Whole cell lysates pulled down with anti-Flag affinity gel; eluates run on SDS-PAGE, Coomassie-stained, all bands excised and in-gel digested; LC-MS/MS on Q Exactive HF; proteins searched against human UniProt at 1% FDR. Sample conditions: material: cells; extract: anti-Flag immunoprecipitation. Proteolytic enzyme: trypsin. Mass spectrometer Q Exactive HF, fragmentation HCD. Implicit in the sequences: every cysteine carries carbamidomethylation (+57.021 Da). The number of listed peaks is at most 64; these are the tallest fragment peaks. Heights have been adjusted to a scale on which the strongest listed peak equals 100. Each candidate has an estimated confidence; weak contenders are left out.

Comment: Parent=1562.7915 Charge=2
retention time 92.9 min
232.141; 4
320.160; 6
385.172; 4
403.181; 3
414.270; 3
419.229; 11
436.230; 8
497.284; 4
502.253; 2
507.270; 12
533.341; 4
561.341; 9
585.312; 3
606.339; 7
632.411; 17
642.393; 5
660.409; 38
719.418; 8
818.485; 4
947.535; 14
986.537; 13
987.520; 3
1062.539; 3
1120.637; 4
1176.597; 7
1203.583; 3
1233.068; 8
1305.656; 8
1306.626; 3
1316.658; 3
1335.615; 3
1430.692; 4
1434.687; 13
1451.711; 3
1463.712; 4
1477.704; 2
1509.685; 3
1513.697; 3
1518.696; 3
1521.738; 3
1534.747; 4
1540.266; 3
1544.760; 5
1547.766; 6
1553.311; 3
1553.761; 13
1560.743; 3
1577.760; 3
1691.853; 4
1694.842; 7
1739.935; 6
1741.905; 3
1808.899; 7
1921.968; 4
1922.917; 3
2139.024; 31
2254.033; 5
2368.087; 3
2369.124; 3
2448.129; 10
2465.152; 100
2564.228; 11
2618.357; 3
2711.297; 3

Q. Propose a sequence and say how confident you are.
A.
1. KITAFVPNDGCLNFIEENDEVLVAGFGR	90%

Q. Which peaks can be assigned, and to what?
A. y(2) = 232.141, y(4) = 436.230, y(5) = 507.270, y(6) = 606.339, y(7) = 719.418, y(8) = 818.485, y(9) = 947.535, y(10) = 1062.539, y(11) = 1176.597, y(12) = 1305.656, y(13) = 1434.687, y(14) = 1547.766, y(15) = 1694.842, y(16) = 1808.899, y(17) = 1921.968, y(19) = 2139.024, y(20) = 2254.033, y(21) = 2368.087, y(22) = 2465.152, y(22)^2+ = 1233.068, y(23) = 2564.228, y(24) = 2711.297, b(4) = 414.270, b(5) = 561.341, b(6) = 660.409, b(9) = 986.537, b(11) = 1203.583, b(12) = 1316.658, b(13) = 1430.692, b(14) = 1577.760, y(22)-17 = 2448.129, b(6)-18 = 642.393, b(14)-17 = 1560.743, a(6) = 632.411, precursor-18^2+ = 1553.761, internal TAF = 320.160, internal TAFV = 419.229

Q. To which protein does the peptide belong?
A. Small ribosomal subunit protein uS12 (RPS23, P62266), residues 80 to 107.

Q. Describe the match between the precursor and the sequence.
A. The theoretical value, m/z 1562.7740, yields a relative error of +11.2 ppm.

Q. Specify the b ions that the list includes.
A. b4, b5, b6, b9, b11, b12, b13 and b14.

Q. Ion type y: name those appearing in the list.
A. y2, y4, y5, y6, y7, y8, y9, y10, y11, y12, y13, y14, y15, y16, y17, y19, y20, y21, y22, y23 and y24.